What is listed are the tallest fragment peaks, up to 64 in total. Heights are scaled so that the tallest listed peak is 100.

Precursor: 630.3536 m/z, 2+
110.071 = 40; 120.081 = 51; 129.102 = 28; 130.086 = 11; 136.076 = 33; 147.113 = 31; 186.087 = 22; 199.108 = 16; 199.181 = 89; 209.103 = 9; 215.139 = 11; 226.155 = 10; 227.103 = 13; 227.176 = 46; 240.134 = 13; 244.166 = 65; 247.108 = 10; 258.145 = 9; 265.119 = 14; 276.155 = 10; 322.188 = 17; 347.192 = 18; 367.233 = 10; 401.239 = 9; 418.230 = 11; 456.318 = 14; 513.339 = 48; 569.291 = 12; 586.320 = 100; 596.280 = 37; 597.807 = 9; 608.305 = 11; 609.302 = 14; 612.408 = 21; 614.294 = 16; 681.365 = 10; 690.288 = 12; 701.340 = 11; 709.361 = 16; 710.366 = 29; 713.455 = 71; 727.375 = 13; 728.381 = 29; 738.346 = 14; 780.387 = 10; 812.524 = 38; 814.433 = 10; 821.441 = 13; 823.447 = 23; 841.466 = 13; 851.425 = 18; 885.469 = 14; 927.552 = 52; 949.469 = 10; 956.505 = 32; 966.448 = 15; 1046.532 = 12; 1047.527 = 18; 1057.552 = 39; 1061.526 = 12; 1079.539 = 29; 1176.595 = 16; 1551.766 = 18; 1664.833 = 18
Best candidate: GGAFDVTVGPIVK
Estimated confidence: 0.99
Mass error: +0.4 ppm
Precursor neutral mass: 1258.693 Da
Order not fixed by the main ion series: G1-A3, P10-V12
Fragment ions:
| m/z | ion |
|---|---|
| 713.455 | y7 |
| 927.552 | y9 |
| 120.081 | Imm-F |
| 513.339 | y5 |
| 812.524 | y8 |
| 147.113 | y1 |
| 129.102 | y1-H2O |
| 186.087 | b3 |
| 612.408 | y6 |
| 456.318 | y4 |
| 240.134 | internal TVG-H2O |
| 130.086 | y1-NH3 |
| 367.233 | internal VGPI |
| 258.145 | internal TVG |

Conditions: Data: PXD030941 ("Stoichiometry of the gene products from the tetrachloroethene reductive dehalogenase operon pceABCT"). Enzymatic digestion was performed using trypsin. Which instrument? Orbitrap Exploris 480.